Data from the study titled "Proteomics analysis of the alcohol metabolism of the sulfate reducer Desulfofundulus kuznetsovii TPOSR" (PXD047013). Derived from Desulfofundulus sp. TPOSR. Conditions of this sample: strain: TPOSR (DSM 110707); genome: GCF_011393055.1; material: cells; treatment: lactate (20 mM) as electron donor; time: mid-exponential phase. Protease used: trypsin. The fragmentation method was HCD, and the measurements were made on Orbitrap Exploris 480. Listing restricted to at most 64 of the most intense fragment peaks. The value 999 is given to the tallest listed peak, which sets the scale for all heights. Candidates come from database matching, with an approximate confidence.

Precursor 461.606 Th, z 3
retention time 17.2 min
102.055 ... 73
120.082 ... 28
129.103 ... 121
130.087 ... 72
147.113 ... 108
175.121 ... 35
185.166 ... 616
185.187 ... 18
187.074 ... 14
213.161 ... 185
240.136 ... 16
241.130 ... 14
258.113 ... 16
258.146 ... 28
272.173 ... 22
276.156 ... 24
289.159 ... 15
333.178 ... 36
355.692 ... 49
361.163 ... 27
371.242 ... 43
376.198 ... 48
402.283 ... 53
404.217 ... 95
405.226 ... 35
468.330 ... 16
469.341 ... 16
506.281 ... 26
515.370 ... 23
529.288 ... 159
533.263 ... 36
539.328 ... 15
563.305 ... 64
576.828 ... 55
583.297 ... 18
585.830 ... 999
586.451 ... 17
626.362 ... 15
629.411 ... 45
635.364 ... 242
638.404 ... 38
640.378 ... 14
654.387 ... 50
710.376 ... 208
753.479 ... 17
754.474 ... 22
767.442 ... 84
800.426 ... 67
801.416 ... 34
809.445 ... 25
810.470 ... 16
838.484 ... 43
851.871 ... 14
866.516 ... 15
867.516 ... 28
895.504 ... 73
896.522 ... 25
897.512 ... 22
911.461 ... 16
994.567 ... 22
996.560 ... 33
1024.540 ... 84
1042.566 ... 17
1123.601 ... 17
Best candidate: LVLTRPAVEAGEK
Conf.: 0.99
Mods: none
Theoretical neutral mass: 1381.7929 Da
Share of listed intensity explained: 66%
Backbone bonds with an ion: 9 of 12
Order taken from the database: T4-R5, P6-V8
What each peak is:
- E immonium, 102.06
- y1-H2O, 129.10
- y1-NH3, 130.09
- y1, 147.11
- a2, 185.17
- b2, 213.16
- y2-H2O, 258.15
- y2, 276.16
- y3, 333.18
- internal LTR, 371.24
- y4, 404.22
- y10²⁺, 529.29
- y5, 533.26
- y11-H2O²⁺, 576.83
- y11²⁺, 585.83
- y12-H2O²⁺, 626.36
- y12²⁺, 635.36
- y8, 800.43